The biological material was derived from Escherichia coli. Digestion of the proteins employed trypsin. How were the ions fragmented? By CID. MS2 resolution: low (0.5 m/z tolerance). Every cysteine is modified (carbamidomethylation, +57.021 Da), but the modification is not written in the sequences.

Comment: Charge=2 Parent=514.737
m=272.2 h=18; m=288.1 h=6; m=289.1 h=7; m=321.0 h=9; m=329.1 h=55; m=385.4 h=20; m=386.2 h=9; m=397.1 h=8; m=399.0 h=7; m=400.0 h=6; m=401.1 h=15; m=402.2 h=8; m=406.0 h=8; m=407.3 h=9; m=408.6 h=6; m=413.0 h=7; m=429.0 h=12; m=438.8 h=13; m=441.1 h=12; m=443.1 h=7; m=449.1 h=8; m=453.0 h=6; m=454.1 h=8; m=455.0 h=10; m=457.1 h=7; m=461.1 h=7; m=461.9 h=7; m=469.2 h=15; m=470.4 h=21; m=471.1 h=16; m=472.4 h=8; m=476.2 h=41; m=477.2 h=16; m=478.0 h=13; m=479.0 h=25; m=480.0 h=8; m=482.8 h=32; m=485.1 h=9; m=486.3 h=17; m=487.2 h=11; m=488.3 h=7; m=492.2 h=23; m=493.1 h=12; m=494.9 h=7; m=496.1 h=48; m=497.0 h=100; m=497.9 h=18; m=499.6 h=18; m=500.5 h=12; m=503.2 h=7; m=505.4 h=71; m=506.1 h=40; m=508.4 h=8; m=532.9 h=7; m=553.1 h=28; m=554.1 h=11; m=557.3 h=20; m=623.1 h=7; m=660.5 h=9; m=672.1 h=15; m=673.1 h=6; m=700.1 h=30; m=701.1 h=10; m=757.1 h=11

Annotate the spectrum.
272.2,y2
329.1,y3
406.0,b3
476.2,y4
477.2,y4 M+1
505.4,precursor-H2O++
553.1,b4
554.1,b4 M+1
700.1,b5
701.1,b5 M+1

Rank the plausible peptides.
[Gln->pyro-Glu]-QFFM[Oxidation]FGPR (98%)

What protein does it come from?
Alpha-2-macroglobulin (yfhM, P76578), residues 387 to 394.

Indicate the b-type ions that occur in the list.
b3, b4 and b5.

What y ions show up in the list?
y2, y3 and y4.

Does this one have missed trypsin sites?
Missed sites: 0.